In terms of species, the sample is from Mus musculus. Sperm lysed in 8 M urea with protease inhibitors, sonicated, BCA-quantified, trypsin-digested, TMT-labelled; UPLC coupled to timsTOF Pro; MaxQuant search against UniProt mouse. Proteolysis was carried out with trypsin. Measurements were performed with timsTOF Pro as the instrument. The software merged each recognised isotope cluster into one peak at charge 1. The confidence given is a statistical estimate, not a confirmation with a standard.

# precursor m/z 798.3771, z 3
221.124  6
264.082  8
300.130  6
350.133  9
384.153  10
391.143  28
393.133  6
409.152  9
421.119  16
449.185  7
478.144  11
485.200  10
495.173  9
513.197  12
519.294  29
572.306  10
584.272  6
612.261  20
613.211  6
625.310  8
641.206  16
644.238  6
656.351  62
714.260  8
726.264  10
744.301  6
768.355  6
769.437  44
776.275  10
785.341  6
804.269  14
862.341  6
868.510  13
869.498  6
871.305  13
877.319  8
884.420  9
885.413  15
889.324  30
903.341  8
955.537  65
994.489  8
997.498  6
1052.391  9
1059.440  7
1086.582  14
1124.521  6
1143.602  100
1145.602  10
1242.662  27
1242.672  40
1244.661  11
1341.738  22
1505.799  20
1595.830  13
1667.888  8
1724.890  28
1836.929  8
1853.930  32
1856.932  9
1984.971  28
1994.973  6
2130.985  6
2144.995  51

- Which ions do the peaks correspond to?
  519.294 (y4) | 656.351 (y5 +H) | 769.437 (y6 +L) | 868.510 (y7 +V) | 955.537 (y8 +S) | 1086.582 (y9 +M) | 1143.602 (y10 +G) | 572.306 (y10^2) | 1242.672 (y11 +V) | 1341.738 (y12 +V) | 1667.888 (y14 +YY) | 1724.890 (y15 +G) | 1853.930 (y16 +E) | 1984.971 (y17 +M) | 2144.995 (y18 +C[Carbamidomethyl]) | 409.152 (b3 +FTC[Carbamidomethyl]) | 726.264 (b6 +MEG) | 889.324 (b7 +Y) | 1052.391 (b8 +Y) | 1836.929 (y16-NH3) | 391.143 (b3-H2O) | 871.305 (b7-H2O) | 221.124 (a2) | 350.133 (int(EGY)) | 384.153 (int(GYY)) | 421.119 (int(C[Carbamidomethyl]ME)) | 478.144 (int(C[Carbamidomethyl]MEG)) | 513.197 (int(EGYY))

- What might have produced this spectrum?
  FTC[Carbamidomethyl]MEGYYVVGMSVLHC[Carbamidomethyl]VLK
ID confidence: 99%

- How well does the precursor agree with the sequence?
  The mass error is +0.3 ppm, as the calculated m/z is 798.3769.

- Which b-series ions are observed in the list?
  b3, b6, b7 and b8.